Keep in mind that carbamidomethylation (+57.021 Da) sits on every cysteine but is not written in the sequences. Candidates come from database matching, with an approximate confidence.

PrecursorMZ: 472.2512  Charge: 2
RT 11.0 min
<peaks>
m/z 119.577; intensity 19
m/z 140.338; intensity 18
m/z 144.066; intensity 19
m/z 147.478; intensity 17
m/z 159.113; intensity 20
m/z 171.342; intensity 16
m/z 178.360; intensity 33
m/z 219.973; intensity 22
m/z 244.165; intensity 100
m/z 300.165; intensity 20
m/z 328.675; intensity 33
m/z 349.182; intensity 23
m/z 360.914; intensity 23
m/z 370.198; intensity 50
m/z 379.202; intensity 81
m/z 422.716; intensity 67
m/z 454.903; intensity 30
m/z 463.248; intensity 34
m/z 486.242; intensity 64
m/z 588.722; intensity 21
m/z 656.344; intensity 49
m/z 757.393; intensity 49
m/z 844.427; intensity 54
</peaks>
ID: VSTGLHSSR [confident]
Modifications: none; Monoisotopic mass: 942.4883 Da; Error: -0.5 ppm; Bonds covered: 6 of 8; Protein's organism: Vibrio cholerae; Precursor neutral mass: 942.488 Da; Stretches of unproven order: S7-R9
Interpreted peaks: 349.18 -> y3, 486.24 -> y4, 300.17 -> y5^2, 656.34 -> y6, 328.68 -> y6^2, 757.39 -> y7, 379.20 -> y7^2, 844.43 -> y8, 422.72 -> y8^2, 370.20 -> y7-H2O^2, 159.11 -> a2, 463.25 -> prec-H2O^2

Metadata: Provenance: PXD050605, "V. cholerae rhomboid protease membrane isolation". Material from Vibrio cholerae O1 biovar El Tor str. N16961 was analysed. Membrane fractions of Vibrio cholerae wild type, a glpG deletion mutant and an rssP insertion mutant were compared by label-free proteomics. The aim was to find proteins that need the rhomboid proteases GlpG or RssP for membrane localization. Sample conditions: strain: N16961; material: membrane fraction; fraction: gel band 10. The proteins were cleaved with trypsin. The mass spectrometer was Orbitrap Fusion Lumos.